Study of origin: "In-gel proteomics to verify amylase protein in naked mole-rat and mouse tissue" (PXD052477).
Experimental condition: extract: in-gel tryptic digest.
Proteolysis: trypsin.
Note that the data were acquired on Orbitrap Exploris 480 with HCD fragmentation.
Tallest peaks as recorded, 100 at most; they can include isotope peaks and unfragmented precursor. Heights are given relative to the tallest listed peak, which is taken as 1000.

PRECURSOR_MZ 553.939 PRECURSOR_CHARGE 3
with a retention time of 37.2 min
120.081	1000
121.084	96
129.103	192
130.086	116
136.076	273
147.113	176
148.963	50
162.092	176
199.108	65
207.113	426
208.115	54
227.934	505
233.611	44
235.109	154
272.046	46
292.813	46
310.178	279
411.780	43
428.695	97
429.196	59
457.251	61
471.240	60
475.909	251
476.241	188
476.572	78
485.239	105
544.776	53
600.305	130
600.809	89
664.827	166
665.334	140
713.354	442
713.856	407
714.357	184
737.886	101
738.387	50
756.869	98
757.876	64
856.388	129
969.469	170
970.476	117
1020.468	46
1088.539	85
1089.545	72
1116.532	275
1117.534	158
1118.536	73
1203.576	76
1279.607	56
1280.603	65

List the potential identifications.
FSPENTREELFYK - very strong

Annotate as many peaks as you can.
120.081 F immonium
121.084 F immonium M+1
129.103 y1-H2O
130.086 y1-NH3
136.076 Y immonium
147.113 y1
207.113 a2
208.115 a2 M+1
235.109 b2
310.178 y2
457.251 y3
475.909 y11³⁺
476.241 y11³⁺ M+1
476.572 y11³⁺ M+2
600.305 y9²⁺
600.809 y9²⁺ M+1
664.827 y10²⁺
665.334 y10²⁺ M+1
713.354 y11²⁺
713.856 y11²⁺ M+1
714.357 y11²⁺ M+2
756.869 y12²⁺
1203.576 b10